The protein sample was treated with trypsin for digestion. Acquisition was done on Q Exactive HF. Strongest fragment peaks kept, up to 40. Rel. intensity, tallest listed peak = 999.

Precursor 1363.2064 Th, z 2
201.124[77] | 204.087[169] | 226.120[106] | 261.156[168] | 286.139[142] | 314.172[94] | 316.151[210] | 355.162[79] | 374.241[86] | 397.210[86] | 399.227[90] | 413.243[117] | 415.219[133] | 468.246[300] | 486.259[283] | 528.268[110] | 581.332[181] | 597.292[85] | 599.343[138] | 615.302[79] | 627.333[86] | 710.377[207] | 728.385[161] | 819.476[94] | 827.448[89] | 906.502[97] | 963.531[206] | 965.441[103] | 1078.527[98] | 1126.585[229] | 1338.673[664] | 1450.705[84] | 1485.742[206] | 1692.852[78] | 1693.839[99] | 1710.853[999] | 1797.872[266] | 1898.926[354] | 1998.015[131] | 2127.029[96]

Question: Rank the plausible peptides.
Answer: SIDVALEVTSPQFPDYGSGFQLINK - high

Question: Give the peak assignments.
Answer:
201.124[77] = b2+ | 204.087[169] = none | 226.120[106] = int. PQ | 261.156[168] = y2+ | 286.139[142] = int. DVA | 314.172[94] = int. ALE | 316.151[210] = b3+ | 355.162[79] = none | 374.241[86] = y3+ | 397.210[86] = b4-H2O+ | 399.227[90] = int. IDVA | 413.243[117] = int. VALE | 415.219[133] = b4+ | 468.246[300] = b5-H2O+ | 486.259[283] = b5+ | 528.268[110] = none | 581.332[181] = b6-H2O+ | 597.292[85] = none | 599.343[138] = b6+ | 615.302[79] = none | 627.333[86] = none | 710.377[207] = b7-H2O+ | 728.385[161] = b7+ | 819.476[94] = y7+ | 827.448[89] = b8+ | 906.502[97] = y8+ | 963.531[206] = y9+ | 965.441[103] = none | 1078.527[98] = none | 1126.585[229] = y10+ | 1338.673[664] = y12+ | 1450.705[84] = none | 1485.742[206] = y13+ | 1692.852[78] = y15-H2O+ | 1693.839[99] = y15-NH3+ | 1710.853[999] = y15+ | 1797.872[266] = y16+ | 1898.926[354] = y17+ | 1998.015[131] = y18+ | 2127.029[96] = y19+

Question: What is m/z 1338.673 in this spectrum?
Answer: The peak at m/z 1338.673 belongs to y12+, i.e. the last 12 residues (PDYGSGFQLINK), charge 1+.